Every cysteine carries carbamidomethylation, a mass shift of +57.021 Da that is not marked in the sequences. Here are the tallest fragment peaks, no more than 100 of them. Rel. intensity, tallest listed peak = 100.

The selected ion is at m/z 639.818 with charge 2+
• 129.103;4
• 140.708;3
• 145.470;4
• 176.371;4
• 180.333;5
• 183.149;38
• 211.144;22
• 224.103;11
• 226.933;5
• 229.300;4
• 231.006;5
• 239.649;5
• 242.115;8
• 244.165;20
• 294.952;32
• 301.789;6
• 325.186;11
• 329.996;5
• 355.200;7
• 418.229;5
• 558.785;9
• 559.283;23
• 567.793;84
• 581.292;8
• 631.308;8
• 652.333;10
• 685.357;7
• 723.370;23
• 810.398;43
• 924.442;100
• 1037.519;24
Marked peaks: 244.165 is y2 +PK | 418.229 is y4 +SS | 581.292 is y5 +Y | 652.333 is y6 +A | 723.370 is y7 +A | 810.398 is y8 +S | 924.442 is y9 +N | 1037.519 is y10 +L | 567.793 is y11++ +P | 242.115 is b3 +GSP | 355.200 is b4 +L | 129.103 is y1-H2O | 558.785 is y11-H2O++ | 559.283 is y11-NH3++ | 224.103 is b3-H2O | 631.308 is precursor-NH3++ | 183.149 is PL-CO internal | 211.144 is PL internal | 325.186 is PLN internal
Candidate: GSPLNSAAYSSPK 99%
Molecular formula: C55H87N15O20
Share of listed intensity explained: 84%
Bond coverage: 9 of 12
Source protein: Erythroid transcription factor (GATA1, P15976)
Location: 177-189
Neutral mass: 1277.621 Da

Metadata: The sample derives from Homo sapiens. Fragmented using HCD.